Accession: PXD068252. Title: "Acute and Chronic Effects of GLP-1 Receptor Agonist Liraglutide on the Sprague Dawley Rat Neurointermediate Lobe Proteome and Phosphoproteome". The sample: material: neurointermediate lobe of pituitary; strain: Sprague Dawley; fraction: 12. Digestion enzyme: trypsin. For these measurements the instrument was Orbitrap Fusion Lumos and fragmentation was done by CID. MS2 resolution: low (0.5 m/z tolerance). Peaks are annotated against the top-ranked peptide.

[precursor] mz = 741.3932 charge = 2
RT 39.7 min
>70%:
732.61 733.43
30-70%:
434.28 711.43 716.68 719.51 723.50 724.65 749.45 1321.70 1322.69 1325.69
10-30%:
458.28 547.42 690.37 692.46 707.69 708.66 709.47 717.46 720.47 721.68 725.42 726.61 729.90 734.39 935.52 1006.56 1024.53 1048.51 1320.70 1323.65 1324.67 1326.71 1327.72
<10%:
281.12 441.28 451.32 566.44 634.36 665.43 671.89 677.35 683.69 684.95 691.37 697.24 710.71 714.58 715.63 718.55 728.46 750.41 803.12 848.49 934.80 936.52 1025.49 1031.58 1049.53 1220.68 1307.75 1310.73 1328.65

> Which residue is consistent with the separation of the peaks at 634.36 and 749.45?
The match is aspartate (D): gap 115.09, residue mass 115.03.

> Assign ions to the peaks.
y4 (458.28); y7 (733.43); y8 (848.49); y9 (935.52); y10 (1048.51); b1 (434.28); b2 (547.42); b3 (634.36); b4 (749.45); b7 (1024.53); b9 (1220.68); b10 (1307.75); y4-NH3 (441.28); y10-NH3 (1031.58); b7-H2O (1006.56); parent-H2O++ (732.61); y7 isotope (734.39); b4 isotope (750.41); y9 isotope (936.52); b7 isotope (1025.49); y10 isotope (1049.53)

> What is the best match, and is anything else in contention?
{"(tmtpro)-EISDSSTPVSR": "99%"}

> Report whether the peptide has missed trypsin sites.
Zero.